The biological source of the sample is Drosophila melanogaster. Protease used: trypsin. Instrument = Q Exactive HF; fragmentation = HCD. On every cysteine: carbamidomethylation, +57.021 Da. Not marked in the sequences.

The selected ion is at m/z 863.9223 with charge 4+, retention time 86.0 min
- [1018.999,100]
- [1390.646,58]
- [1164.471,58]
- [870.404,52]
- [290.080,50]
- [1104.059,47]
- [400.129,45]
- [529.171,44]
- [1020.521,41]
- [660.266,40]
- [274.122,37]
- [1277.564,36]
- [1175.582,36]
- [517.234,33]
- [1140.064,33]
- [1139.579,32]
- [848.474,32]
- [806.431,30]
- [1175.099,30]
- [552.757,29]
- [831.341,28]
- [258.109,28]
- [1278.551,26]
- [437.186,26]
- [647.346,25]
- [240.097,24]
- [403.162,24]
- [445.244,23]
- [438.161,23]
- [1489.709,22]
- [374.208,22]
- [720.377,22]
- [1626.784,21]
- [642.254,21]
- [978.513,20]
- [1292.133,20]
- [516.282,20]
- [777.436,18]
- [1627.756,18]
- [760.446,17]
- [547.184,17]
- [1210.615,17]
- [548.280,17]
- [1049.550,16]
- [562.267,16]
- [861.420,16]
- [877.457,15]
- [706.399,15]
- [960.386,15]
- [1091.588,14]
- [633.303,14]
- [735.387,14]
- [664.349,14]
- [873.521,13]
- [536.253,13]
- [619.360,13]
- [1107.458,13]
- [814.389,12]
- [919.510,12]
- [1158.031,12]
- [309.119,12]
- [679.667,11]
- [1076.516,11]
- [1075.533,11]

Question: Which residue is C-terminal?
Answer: Lysine, K.

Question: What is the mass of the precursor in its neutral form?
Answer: That works out to 3451.660 Da: (m/z − 1.00728) × 4.

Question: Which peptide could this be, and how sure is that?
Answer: EQCEIPIYAAAGLPELAHVILGFEGCSHQDK (confident, 99%)

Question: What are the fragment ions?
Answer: 831.34 (y7), 960.39 (y8), 1107.46 (y9), 1164.47 (y10), 1277.56 (y11), 1390.65 (y12), 1489.71 (y13), 1626.78 (y14), 1019.00 (y18++), 679.67 (y18+++), 1075.53 (y19++), 1104.06 (y20++), 1139.58 (y21++), 1175.10 (y22++), 1210.62 (y23++), 1292.13 (y24++), 258.11 (b2), 547.18 (b4), 660.27 (b5), 870.40 (b7), 240.10 (b2-H2O), 400.13 (b3-H2O), 529.17 (b4-H2O), 642.25 (b5-H2O), 290.08 (int CE), 374.21 (int PIY), 403.16 (int CEI), 445.24 (int PIYA), 516.28 (int PIYAA), 548.28 (int PELAH)

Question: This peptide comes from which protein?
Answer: Mitochondrial-processing peptidase subunit alpha (Mppa, Q7K3W2), residues 332 to 362.

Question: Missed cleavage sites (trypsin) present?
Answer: No, none.

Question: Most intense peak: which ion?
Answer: m/z: 1018.999 | Ion: y18++ | Description: the last 18 residues (PELAHVILGFEGCSHQDK), charge 2+